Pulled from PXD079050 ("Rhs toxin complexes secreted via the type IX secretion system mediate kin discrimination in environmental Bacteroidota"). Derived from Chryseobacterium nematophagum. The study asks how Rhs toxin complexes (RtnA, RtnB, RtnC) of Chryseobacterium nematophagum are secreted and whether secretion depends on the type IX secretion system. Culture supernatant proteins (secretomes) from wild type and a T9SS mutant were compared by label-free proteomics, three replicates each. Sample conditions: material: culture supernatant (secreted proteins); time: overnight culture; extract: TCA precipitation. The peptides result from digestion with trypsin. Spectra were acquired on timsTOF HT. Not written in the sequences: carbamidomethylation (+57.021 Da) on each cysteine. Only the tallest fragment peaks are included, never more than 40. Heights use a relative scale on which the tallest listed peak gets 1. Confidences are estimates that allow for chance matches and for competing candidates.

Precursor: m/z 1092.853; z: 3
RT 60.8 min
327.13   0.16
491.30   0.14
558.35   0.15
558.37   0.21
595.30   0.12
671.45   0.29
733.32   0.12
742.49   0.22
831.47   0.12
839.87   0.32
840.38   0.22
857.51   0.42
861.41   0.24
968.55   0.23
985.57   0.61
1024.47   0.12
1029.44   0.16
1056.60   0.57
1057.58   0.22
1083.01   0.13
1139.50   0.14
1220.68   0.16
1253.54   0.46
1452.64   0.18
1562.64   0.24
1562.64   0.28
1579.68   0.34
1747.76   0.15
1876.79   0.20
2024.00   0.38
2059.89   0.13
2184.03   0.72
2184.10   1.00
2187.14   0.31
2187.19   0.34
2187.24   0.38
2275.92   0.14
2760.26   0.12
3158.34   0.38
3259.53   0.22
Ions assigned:
  558.37 y_5
  671.45 y_6 +L
  742.49 y_7 +A
  857.51 y_8 +D
  985.57 y_9 +Q
  1056.60 y_10 +A
  2024.00 y_18
  861.41 b_8
  1024.47 b_9 +Y
  1139.50 b_10 +D
  1253.54 b_11 +N
  1579.68 b_14 +PND
  968.55 y_9-NH3
  1562.64 b_14-NH3
  1747.76 b_16-H2O
  1876.79 b_17-H2O
  327.13 internal DNP
Candidate peptides:
- YIGAIDNNYDNPNDVSEYYAQDALNALIK (0.90)
Theoretical neutral mass: 3275.5259 Da; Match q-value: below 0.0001; Observed mass: 3275.537 Da; Order not shown by the fragments: Y1-N8, P12-D14, V15-Y19, N25-K29